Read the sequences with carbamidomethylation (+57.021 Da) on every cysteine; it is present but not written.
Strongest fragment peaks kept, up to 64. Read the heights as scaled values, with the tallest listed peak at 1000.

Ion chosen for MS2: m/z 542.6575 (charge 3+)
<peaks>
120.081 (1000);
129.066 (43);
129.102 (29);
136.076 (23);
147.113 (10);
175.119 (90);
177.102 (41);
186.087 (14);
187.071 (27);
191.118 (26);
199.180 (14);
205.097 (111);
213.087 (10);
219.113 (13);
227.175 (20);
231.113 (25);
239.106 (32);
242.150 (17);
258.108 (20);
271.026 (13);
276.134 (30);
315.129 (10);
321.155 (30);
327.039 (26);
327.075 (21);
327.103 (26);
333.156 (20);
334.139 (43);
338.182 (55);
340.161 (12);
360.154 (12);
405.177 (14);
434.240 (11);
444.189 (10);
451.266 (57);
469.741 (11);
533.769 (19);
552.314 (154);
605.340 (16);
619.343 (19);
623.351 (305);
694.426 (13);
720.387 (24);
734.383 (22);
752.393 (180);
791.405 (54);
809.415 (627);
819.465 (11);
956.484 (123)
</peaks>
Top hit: LKPQNILVTSSGQIK
Reliability: 0.85
Not ruled out: something unlisted (0.15)
Mods: none
Molecular formula: C72H128N20O22
Monoisotopic mass: 1624.9512 Da
Precursor error: -0.3 ppm
Bonds covered: 5 of 14
From protein: Cyclin-dependent kinase 6 (CDK6, Q00534)
Location: 146-160
Cleavage: one end was not made by the enzyme
Order taken from the database: L1-I6, S10-I14
What each peak is:
  129.10 y1-H2O
  147.11 y1
  619.34 y6
  694.43 b6
  720.39 y7
  819.47 y8

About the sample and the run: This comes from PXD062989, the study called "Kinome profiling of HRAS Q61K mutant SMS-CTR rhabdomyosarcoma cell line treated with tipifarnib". The sample derives from Homo sapiens. Recorded for this sample: strain: SMS-CTR; material: rhabdomyosarcoma cell line; genotype: HRAS Q61K mutant; extract: multiplexed kinase inhibitor bead enrichment. Digest: trypsin. MS2 spectra: HCD, acquired on Q Exactive HF.